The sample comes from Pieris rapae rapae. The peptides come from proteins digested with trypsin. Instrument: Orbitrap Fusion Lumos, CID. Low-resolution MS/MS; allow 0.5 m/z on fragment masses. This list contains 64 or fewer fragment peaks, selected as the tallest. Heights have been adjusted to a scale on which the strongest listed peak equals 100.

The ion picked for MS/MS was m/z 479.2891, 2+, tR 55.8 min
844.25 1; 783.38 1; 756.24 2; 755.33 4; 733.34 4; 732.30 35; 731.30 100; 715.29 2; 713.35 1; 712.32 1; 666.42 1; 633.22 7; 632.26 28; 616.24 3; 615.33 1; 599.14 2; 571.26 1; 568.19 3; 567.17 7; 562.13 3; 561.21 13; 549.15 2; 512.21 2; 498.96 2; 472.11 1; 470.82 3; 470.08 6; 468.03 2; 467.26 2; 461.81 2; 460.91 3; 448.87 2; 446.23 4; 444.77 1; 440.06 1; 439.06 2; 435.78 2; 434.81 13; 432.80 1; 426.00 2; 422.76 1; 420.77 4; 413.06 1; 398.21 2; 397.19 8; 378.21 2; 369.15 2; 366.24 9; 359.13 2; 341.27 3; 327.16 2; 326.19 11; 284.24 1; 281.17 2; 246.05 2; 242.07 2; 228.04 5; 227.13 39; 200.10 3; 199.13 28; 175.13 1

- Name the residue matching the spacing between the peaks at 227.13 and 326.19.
  The spacing of 99.06 matches valine (V), whose residue mass is 99.07.

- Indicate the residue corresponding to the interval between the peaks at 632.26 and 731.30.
  The two peaks differ by 99.04; this matches valine (V), residue mass 99.07.

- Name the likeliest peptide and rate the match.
  LIVADSIAR (confidence 99%)

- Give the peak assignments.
  - a2, 199.13
- b2, 227.13
- y2, 246.05
- y5++, 281.17
- b3, 326.19
- y7++, 366.24
- b4, 397.19
- b4 M+1, 398.21
- y4, 446.23
- b5, 512.21
- y5, 561.21
- y5 M+1, 562.13
- y6, 632.26
- y6 M+1, 633.22
- y7, 731.30
- y7 M+1, 732.30